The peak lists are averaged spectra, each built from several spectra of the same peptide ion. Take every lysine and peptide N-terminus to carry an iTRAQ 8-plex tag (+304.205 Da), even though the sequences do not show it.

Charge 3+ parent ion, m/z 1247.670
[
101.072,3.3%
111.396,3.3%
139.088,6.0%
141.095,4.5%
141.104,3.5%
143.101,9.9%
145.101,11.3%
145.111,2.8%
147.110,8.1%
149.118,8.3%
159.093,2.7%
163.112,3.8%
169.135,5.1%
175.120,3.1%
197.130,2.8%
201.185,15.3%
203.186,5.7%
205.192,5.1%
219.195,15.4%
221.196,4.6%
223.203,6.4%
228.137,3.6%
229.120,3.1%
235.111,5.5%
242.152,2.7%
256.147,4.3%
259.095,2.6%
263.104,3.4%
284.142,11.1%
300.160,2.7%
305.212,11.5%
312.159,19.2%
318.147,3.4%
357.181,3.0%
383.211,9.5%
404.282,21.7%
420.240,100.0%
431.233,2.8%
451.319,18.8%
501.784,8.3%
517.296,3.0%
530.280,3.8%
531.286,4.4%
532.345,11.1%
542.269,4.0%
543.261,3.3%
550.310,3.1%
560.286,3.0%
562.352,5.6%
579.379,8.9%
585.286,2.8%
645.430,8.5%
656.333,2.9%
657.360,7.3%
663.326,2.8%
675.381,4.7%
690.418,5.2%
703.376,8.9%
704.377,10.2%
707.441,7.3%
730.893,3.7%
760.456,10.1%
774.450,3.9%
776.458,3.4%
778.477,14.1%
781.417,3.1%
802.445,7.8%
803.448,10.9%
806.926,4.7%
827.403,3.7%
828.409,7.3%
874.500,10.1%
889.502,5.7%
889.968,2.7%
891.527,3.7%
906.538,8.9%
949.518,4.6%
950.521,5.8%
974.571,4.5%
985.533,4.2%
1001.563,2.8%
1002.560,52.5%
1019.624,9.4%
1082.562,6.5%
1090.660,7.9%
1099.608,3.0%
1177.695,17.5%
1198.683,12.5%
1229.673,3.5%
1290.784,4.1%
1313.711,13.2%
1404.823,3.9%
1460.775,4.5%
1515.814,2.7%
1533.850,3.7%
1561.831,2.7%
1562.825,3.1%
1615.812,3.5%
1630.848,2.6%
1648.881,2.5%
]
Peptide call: VQLDNQPVDFTSFLADLENLSALQAQQK
Estimated probability: 99%
Other candidates: none close
Modified residues: only the fixed ones
Chemical formula: C152[13C]14H266N42[15N]2O53
Monoisotopic mass: 3739.9882 Da
Species: Escherichia coli
Peak annotations: 451.32 (y1), 579.38 (y2), 707.44 (y3), 778.48 (y4), 906.54 (y5), 1019.62 (y6), 1090.66 (y7), 1177.70 (y8), 1290.78 (y9), 1404.82 (y10), 404.28 (b1), 532.35 (b2), 645.43 (b3), 760.46 (b4), 874.50 (b5), 1002.56 (b6), 1099.61 (b7), 1198.68 (b8), 1313.71 (b9), 1460.78 (b10), 1561.83 (b11), 562.35 (y2-17), 690.42 (y3-17), 985.53 (b6-17), 1630.85 (b12-18), 974.57 (a6), 1533.85 (a11), 300.16 (int. LAD), 312.16 (int. PVD), 357.18 (int. QLD), 101.07 (imm. Q), 305.21 (tag ion), 1562.83 (b11 isotope)

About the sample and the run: The sample analysed here came from Escherichia coli. Acquired with HCD fragmentation.